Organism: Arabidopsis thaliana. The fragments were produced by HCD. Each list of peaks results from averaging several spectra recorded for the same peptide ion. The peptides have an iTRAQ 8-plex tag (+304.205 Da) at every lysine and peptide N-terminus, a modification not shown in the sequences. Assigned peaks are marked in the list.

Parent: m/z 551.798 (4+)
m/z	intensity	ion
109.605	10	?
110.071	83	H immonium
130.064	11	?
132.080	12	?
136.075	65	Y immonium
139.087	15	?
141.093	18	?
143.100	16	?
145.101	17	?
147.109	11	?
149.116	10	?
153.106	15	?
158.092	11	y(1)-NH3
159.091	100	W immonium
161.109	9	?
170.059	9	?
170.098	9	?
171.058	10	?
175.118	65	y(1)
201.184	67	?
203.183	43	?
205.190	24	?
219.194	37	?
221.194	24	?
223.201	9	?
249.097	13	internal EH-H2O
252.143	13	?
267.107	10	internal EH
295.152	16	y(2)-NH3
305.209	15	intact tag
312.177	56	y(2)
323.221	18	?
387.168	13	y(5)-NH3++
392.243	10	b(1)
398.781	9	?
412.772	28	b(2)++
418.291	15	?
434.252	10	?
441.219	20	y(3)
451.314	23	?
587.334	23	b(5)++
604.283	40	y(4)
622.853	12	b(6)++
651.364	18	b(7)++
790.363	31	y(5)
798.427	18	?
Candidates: {"SKYDAAGIWYEHR": 0.99}
Modified residues: only the fixed ones; Calculated mass: 2203.1636 Da; Bonds covered: 10 of 12; Taxon: Arabidopsis thaliana; Residues whose order the peaks leave open: Y3-A5